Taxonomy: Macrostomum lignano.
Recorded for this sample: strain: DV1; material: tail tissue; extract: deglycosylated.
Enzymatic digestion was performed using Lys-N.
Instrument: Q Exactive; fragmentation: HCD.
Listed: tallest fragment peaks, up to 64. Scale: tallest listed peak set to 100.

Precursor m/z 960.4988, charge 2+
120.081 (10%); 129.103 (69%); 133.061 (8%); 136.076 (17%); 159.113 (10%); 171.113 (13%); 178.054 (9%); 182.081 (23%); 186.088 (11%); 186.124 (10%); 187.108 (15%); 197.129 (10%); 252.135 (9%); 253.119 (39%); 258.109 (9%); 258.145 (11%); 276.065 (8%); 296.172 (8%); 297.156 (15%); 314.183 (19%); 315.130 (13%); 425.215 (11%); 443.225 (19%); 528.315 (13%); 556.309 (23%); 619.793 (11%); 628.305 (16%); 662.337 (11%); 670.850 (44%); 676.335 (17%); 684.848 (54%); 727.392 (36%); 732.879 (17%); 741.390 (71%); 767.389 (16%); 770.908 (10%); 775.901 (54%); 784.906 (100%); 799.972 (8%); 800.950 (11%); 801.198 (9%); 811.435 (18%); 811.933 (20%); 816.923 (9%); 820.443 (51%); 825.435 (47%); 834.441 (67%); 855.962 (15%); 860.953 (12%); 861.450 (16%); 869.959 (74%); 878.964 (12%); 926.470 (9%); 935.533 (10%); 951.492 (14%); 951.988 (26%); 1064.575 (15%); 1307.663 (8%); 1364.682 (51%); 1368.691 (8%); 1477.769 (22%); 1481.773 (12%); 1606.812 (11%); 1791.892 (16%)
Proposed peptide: KGQELGNEERNLLSVAY
Conf.: 99%
Formula: C82H134N24O29
Theoretical neutral mass: 1918.9749 Da
Observed mass: 1918.983 Da
Residues whose order the peaks leave open: N7-E8, R10-N11
Peak identities:
* 136.076 = Y immonium
* 159.113 = internal-SV-CO
* 171.113 = internal-LG
* 182.081 = y1
* 186.088 = internal-GQ
* 186.124 = b2
* 187.108 = internal-SV
* 253.119 = y2
* 258.109 = internal-QE
* 258.145 = internal-SVA
* 296.172 = b3-H2O
* 297.156 = b3-NH3
* 314.183 = b3
* 315.130 = internal-GQE
* 425.215 = b4-H2O
* 443.225 = b4
* 528.315 = a5
* 556.309 = b5
* 619.793 = b11-NH3++
* 628.305 = b11++
* 676.335 = b12-NH3++
* 684.848 = b12++
* 732.879 = b13-NH3++
* 741.390 = b13++
* 775.901 = b14-H2O++
* 784.906 = b14++
* 825.435 = b15-H2O++
* 834.441 = b15++
* 860.953 = b16-H2O++
* 861.450 = b16-NH3++
* 869.959 = b16++
* 935.533 = y8
* 951.492 = prec-H2O++
* 951.988 = prec-NH3++
* 1064.575 = y9
* 1307.663 = y11
* 1364.682 = y12
* 1368.691 = b12
* 1477.769 = y13
* 1481.773 = b13
* 1606.812 = y14
* 1791.892 = y16